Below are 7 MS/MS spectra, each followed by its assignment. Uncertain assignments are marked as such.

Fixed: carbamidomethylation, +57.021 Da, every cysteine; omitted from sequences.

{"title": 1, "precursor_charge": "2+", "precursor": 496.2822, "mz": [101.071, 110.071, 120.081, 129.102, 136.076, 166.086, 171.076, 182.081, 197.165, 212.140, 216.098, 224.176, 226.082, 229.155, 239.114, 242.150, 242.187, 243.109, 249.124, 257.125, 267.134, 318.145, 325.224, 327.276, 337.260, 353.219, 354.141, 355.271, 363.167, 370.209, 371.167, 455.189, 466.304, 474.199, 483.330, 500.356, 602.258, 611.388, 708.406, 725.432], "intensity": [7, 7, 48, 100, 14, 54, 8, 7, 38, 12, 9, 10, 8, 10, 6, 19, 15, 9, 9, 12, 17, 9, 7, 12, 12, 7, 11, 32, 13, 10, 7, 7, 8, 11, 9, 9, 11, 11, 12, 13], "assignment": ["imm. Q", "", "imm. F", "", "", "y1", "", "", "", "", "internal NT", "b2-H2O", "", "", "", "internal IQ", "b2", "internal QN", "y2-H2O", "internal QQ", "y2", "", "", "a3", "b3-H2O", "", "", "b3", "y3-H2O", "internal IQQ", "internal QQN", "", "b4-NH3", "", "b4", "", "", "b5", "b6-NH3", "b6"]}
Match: KIIQQNTF (0.99)

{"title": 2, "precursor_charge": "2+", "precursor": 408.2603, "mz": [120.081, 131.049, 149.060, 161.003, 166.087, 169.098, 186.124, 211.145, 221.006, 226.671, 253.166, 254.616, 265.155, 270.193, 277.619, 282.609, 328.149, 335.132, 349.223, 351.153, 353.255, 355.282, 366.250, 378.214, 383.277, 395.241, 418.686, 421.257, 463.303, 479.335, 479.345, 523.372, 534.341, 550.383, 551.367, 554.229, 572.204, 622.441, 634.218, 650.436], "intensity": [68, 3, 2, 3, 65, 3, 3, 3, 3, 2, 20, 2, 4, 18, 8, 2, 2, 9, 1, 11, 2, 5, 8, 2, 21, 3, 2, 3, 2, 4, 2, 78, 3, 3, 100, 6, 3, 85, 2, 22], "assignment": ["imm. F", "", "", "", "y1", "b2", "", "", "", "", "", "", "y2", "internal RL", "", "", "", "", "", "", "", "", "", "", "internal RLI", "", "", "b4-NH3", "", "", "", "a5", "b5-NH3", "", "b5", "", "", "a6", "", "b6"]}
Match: APRLIVF (0.20) / IRLPAVF (0.20)

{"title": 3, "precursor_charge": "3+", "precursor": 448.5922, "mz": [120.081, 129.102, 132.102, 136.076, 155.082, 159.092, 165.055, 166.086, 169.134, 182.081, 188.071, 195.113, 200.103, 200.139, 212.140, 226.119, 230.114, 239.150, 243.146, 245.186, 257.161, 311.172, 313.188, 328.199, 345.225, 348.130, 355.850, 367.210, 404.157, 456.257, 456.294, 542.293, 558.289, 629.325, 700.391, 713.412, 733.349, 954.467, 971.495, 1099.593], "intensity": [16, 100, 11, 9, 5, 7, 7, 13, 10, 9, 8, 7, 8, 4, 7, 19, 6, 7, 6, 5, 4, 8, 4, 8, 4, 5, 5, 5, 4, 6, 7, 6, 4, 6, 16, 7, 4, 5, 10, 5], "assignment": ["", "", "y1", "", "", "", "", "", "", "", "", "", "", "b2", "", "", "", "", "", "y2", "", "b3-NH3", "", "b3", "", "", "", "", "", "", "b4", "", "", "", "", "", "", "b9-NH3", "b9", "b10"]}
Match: KAQKQADSNKIL (0.99)

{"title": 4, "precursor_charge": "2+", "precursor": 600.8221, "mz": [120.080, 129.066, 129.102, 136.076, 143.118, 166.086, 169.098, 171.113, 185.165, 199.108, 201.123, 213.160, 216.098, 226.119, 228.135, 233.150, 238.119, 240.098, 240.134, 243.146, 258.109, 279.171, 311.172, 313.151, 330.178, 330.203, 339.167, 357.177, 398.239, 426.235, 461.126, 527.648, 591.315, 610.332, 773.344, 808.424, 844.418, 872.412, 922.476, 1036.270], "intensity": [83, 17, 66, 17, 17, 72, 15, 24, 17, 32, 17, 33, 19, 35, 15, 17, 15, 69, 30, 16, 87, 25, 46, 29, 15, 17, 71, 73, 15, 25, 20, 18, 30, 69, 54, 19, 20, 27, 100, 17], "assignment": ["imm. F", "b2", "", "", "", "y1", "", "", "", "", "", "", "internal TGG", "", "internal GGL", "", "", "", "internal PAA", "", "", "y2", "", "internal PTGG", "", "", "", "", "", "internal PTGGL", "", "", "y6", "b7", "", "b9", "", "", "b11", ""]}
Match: GANKPAAPTGGLF (0.90)

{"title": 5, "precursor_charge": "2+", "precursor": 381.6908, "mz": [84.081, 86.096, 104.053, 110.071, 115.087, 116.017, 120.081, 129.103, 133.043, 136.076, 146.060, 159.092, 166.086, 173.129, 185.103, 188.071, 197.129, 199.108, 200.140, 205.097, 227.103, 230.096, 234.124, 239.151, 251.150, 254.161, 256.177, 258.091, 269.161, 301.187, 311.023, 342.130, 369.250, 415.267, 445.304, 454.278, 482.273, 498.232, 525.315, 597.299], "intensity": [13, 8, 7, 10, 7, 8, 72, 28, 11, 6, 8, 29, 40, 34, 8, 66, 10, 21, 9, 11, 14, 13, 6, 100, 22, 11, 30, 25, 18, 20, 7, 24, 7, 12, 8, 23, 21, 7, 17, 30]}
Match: no confident match

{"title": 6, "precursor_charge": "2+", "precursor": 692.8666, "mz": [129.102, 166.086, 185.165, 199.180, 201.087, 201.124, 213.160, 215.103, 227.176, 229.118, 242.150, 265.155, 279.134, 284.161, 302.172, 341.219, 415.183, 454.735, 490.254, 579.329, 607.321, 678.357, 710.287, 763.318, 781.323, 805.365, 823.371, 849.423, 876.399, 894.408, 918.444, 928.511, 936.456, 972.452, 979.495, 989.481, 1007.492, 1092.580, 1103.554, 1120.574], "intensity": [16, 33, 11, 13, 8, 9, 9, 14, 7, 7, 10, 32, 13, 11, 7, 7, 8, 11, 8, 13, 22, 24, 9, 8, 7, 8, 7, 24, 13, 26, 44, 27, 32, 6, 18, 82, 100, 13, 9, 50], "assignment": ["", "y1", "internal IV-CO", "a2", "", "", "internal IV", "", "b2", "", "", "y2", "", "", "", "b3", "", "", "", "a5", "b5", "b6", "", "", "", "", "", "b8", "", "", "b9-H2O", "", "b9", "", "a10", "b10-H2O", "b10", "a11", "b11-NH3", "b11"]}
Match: LLNEHAGNSAIVF (0.99)

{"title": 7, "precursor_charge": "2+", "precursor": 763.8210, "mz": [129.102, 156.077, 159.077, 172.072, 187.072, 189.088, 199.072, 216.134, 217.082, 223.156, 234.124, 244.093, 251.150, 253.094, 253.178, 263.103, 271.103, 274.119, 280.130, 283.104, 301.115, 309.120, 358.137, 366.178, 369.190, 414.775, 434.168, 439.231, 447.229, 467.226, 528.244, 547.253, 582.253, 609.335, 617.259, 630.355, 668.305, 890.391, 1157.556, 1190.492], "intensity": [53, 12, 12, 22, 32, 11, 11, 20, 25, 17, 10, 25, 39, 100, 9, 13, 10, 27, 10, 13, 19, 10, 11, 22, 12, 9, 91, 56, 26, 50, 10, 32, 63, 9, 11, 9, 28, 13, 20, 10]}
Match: no confident match

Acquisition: The sample analysed here came from Caenorhabditis elegans. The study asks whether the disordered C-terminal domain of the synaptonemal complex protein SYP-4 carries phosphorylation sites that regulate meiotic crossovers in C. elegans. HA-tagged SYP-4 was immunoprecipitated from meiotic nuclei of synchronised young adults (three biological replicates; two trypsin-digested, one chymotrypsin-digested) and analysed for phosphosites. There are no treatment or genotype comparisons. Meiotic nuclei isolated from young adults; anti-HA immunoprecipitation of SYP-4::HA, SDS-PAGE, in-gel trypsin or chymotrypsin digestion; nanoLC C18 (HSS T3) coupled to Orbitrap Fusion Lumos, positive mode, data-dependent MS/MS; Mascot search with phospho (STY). The proteins were cleaved with chymotrypsin.